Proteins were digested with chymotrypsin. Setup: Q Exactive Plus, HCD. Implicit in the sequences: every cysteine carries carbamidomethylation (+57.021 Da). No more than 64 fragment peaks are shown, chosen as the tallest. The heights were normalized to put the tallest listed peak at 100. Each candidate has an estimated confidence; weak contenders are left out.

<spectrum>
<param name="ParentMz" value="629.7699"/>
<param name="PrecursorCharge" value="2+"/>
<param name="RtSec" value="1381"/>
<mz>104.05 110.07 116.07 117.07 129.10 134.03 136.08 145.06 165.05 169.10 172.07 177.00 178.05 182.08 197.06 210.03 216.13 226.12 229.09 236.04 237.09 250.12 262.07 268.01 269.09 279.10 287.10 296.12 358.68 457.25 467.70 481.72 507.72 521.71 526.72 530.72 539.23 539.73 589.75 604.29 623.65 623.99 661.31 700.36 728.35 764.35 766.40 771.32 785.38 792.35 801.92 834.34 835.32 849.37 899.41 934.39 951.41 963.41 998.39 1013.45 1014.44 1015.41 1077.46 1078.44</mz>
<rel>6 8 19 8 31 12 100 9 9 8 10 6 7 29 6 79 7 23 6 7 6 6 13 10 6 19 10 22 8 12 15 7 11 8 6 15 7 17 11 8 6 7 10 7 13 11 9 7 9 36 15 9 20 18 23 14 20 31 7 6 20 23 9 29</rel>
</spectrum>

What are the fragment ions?
182.08 -> y1 +Y, 296.12 -> y2 +N, 1015.41 -> y9, 145.06 -> b2 +GS, 457.25 -> b5 +VGR, 604.29 -> b6 +M(+15.99), 661.31 -> b7 +G, 792.35 -> b8 +M, 849.37 -> b9 +G, 963.41 -> b10 +N, 1077.46 -> b11 +N, 539.23 -> b11++, 279.10 -> y2-NH3, 951.41 -> y9-CH4SO, 998.39 -> y9-NH3, 226.12 -> b3-H2O, 728.35 -> b8-CH4SO, 899.41 -> b10-CH4SO, 530.72 -> b11-NH3++, 117.07 -> a2, 216.13 -> a3, 764.35 -> a8, 172.07 -> internal-GN, 229.09 -> internal-NN, 104.05 -> Imm-M, 136.08 -> Imm-Y

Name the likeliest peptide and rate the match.
GSVGRM(+15.99)GMGNNY
Chance of being right: 98%
Other possibilities: n/a

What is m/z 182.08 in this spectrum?
At m/z 182.08: y1, corresponding to the last residue (Y), charge 1+.

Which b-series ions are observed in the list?
b2, b5, b6, b7, b8, b9, b10 and b11.

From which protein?
Heterogeneous nuclear ribonucleoprotein H3 (HNRNPH3, P31942), residues 297 to 308.